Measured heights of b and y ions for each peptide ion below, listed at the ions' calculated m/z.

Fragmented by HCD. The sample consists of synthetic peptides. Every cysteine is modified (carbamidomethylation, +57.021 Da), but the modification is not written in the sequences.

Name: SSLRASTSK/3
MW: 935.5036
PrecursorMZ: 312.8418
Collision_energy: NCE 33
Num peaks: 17
147.113 100 y1
175.071 22 b2
222.632 3 b4^2
234.145 64 y2
258.150 3 b5^2
325.185 10 y6^2
335.193 12 y3
352.190 3 b7^2
381.727 36 y7^2
422.225 8 y4
425.243 35 y8^2
444.257 6 b4
493.262 14 y5
515.294 33 b5
602.326 3 b6
649.363 10 y6
703.373 22 b7

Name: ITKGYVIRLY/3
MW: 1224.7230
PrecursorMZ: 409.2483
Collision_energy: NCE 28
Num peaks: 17
182.081 6 y1
215.139 3 b2
282.163 1 b5^2
282.679 3 y4^2
332.213 2 y5^2
400.255 2 b4
451.266 31 y3
466.290 8 b8^2
506.303 26 y8^2
522.832 2 b9^2
556.827 100 y9^2
563.319 13 b5
564.350 96 y4
662.387 7 b6
663.419 26 y5
826.482 10 y6
883.504 93 y7

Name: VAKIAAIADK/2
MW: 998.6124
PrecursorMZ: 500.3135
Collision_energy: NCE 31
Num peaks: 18
147.113 56 y1
171.113 27 b2
262.140 17 y2
299.208 19 b3
333.177 25 y3
412.292 27 b4
415.261 100 y8^2
446.261 10 y4
450.779 56 y9^2
483.329 5 b5
517.298 17 y5
554.366 8 b6
588.335 89 y6
667.450 10 b7
701.419 87 y7
738.487 5 b8
829.514 46 y8
900.551 14 y9

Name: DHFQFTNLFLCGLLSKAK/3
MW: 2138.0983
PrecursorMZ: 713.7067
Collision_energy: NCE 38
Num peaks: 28
127.050 4 b2^2
147.113 17 y1
218.150 30 y2
253.093 100 b2
330.226 2 y6^2
346.245 27 y3
388.672 6 b6^2
400.162 60 b3
433.277 65 y4
438.752 10 y8^2
445.693 7 b7^2
495.294 3 y9^2
502.235 16 b8^2
528.220 74 b4
546.361 43 y5
659.445 14 y6
675.289 49 b5
716.466 63 y7
776.336 25 b6
876.497 89 y8
890.379 93 b7
989.581 56 y9
1003.463 81 b8
1136.650 22 y10
1150.532 17 b9
1249.734 3 y11
1263.616 3 b10
1464.824 2 y13

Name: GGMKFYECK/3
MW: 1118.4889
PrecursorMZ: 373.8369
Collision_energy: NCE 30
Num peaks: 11
115.050 29 b2
147.113 42 y1
307.143 100 y2
374.186 9 b4
436.186 36 y3
437.710 45 y6^2
521.254 18 b5
599.249 47 y4
684.317 2 b6
746.318 81 y5
874.413 17 y6